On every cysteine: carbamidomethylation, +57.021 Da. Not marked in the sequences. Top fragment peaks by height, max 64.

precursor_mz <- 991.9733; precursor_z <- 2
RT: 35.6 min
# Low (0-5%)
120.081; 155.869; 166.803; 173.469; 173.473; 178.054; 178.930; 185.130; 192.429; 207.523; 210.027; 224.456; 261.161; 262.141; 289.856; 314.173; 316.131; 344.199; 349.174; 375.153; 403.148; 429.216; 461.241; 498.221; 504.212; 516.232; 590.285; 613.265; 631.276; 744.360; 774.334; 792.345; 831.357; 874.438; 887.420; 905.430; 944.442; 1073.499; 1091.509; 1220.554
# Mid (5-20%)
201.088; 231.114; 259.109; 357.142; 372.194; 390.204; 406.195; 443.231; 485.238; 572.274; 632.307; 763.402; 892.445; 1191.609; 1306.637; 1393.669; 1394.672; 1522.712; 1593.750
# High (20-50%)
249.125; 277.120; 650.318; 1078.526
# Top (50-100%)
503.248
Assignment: EFLAESDLWEIFPGSDK
Confidence: 99%
PTMs: none
Calculated mass: 1981.9309 Da
Explained intensity: 88%
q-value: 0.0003
Measured neutral mass: 1981.932 Da
Order taken from the database: E1-F2, D16-K17
What each peak is:
m/z 262.141: y(2)
m/z 349.174: y(3)
m/z 406.195: y(4)
m/z 503.248: y(5)
m/z 650.318: y(6)
m/z 763.402: y(7)
m/z 892.445: y(8)
m/z 1078.526: y(9)
m/z 1191.609: y(10)
m/z 1306.637: y(11)
m/z 1393.669: y(12)
m/z 1522.712: y(13)
m/z 1593.750: y(14)
m/z 277.120: b(2)
m/z 390.204: b(3)
m/z 461.241: b(4)
m/z 590.285: b(5)
m/z 792.345: b(7)
m/z 905.430: b(8)
m/z 1091.509: b(9)
m/z 1220.554: b(10)
m/z 485.238: y(5)-18
m/z 632.307: y(6)-18
m/z 874.438: y(8)-18
m/z 259.109: b(2)-18
m/z 372.194: b(3)-18
m/z 443.231: b(4)-18
m/z 572.274: b(5)-18
m/z 774.334: b(7)-18
m/z 887.420: b(8)-18
m/z 1073.499: b(9)-18
m/z 249.125: a(2)
m/z 185.130: internal LA
m/z 201.088: internal AE
m/z 261.161: internal FL
m/z 314.173: internal LAE
m/z 316.131: internal WE
m/z 357.142: internal PGSD
m/z 403.148: internal AESD
m/z 429.216: internal LWE
m/z 120.081: imm F
m/z 1394.672: y(12) 13C

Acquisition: Taxon: Candidatus Kuenenia stuttgartensis. Peptides were produced with trypsin as the protease. The instrument in this experiment was Orbitrap Fusion; ions were fragmented by HCD.